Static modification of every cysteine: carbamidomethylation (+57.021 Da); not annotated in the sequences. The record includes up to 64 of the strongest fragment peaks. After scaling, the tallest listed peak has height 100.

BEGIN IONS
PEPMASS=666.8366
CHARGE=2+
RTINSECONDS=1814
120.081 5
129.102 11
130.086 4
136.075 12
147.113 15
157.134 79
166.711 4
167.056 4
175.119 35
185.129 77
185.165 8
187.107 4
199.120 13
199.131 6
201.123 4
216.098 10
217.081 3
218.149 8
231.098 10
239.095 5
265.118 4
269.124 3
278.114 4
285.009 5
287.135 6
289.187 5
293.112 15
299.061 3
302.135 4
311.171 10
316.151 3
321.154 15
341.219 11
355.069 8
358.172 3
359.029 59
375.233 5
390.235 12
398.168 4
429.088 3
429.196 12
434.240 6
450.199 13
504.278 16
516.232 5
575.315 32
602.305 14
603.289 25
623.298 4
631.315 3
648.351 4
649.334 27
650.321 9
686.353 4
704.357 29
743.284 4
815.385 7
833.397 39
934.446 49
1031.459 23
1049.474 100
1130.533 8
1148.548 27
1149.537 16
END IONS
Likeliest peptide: ALVDTEEANTAAK (99%)
Modified residues: none
Calculated monoisotopic mass: 1331.6569 Da
Error: +1.3 ppm
Cleavages seen: 12 of 12
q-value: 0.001
Protein match: Large ribosomal subunit protein uL10 (rplJ, A0A0B7GYU5)
Specificity: one end was not made by the enzyme
Annotation: {"y1": 147.113, "y2": 218.149, "y3": 289.187, "y4": 390.235, "y5": 504.278, "y6": 575.315, "y7": 704.357, "y8": 833.397, "y9": 934.446, "y10": 1049.474, "y11": 1148.548, "y12++": 631.315, "b2": 185.129, "y1-H2O": 129.102, "y1-NH3": 130.086, "y2-NH3": 201.123, "y7-H2O": 686.353, "y8-H2O": 815.385, "y10-H2O": 1031.459, "y10-H2O++": 516.232, "y11-H2O": 1130.533, "a2": 157.134, "internal NT": 216.098, "internal DT": 217.081, "internal TE": 231.098, "internal ANT-H2O": 269.124, "internal ANT": 287.135, "internal VDT": 316.151, "internal ANTA": 358.172}

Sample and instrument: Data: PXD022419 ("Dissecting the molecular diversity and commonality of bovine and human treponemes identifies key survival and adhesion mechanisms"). Conditions of this sample: organism: Treponema phagedenis; material: cell pellet. Proteins were subjected to digestion with trypsin. Analysis was carried out on Q Exactive.